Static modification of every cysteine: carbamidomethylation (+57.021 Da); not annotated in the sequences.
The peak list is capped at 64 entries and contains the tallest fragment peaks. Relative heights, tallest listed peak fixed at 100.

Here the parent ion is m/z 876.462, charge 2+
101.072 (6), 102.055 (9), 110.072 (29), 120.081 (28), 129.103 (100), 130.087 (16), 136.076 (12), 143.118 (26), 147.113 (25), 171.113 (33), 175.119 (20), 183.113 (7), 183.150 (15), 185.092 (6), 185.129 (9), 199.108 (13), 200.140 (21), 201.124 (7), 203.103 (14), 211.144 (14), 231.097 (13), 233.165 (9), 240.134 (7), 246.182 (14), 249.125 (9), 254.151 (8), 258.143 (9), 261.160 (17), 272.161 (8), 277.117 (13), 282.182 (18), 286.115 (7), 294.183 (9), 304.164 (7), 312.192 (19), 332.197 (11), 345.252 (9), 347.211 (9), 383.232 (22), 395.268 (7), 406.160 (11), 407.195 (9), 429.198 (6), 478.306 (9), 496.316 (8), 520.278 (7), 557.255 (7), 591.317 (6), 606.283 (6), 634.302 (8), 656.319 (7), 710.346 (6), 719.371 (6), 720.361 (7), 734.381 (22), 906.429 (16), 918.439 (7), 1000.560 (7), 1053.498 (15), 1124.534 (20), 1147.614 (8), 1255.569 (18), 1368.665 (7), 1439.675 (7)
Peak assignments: [(102.055, "Imm-E"), (120.081, "Imm-F"), (129.103, "y1-H2O"), (130.087, "y1-NH3"), (147.113, "y1"), (183.113, "b2-NH3"), (200.140, "b2"), (246.182, "y2"), (345.252, "y3"), (347.211, "b3"), (1000.560, "y10"), (1147.614, "y11")]
Best hit: AKFEEFGAVEEAVVVK
Probability correct: 0.90
Next best: nothing close
Modified residues: none | Chemical formula: C81H126N18O25 | Calculated mass: 1750.9142 Da | Intensity explained: 29% | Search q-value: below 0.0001 | Precursor neutral mass: 1750.909 Da

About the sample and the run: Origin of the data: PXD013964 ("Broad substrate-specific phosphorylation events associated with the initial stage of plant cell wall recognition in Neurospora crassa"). The analysed material came from Neurospora crassa. The sample: strain: FGSC 2489; genotype: wild type; medium: Vogel's salts, pre-grown on 2% sucrose; treatment: D-galacturonic acid + L-rhamnose; dose: 1 mM each; time: 2 minute. Digested with trypsin. Data were collected on Q Exactive.